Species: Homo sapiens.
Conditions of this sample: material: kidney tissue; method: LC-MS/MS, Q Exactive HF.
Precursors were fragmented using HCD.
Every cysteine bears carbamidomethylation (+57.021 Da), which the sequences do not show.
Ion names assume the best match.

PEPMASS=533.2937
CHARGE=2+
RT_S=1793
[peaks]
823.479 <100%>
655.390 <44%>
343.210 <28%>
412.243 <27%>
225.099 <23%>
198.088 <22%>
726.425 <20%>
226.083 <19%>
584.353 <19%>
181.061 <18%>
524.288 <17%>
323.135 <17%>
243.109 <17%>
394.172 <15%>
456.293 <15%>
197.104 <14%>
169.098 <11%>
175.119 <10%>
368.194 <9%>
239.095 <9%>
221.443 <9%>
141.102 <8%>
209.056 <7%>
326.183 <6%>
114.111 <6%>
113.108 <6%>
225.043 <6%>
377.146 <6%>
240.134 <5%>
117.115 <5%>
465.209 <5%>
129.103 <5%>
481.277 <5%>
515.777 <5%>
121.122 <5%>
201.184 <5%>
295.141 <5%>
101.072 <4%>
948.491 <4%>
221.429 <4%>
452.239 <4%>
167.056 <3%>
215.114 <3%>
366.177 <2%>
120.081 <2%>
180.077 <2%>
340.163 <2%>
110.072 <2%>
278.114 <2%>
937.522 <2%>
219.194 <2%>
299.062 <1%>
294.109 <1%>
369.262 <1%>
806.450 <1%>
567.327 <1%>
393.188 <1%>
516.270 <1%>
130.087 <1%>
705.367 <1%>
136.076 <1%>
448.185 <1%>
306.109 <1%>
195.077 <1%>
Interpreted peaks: 175.119 is y1+ +R, 343.210 is y3+ +PA, 456.293 is y4+ +I, 584.353 is y5+ +Q, 655.390 is y6+ +A, 726.425 is y7+ +A, 823.479 is y8+ +P, 412.243 is y8++, 937.522 is y9+ +N, 243.109 is b2+ +QN, 340.163 is b3+ +P, 326.183 is y3-NH3+, 567.327 is y5-NH3+, 806.450 is y8-NH3+, 225.099 is b2-H2O+, 226.083 is b2-NH3+, 323.135 is b3-NH3+, 393.188 is b4-H2O+, 394.172 is b4-NH3+, 465.209 is b5-NH3+, 705.367 is b7-H2O+, 101.072 is a1+, 215.114 is a2+, 524.288 is prec-H2O++, 141.102 is internal PA-CO, 169.098 is internal PA, 240.134 is internal PAA, 368.194 is internal PAAQ, 481.277 is internal PAAQI
Interpretation: QNPAAQIPAR (prob. 99%)
Modified residues: none
Monoisotopic mass: 1064.5727 Da
Mass error: +0.1 ppm
Explained intensity: 72%
Protein match: Unconventional myosin-VI (MYO6, Q9UM54)
Order not shown by the fragments: P8-A9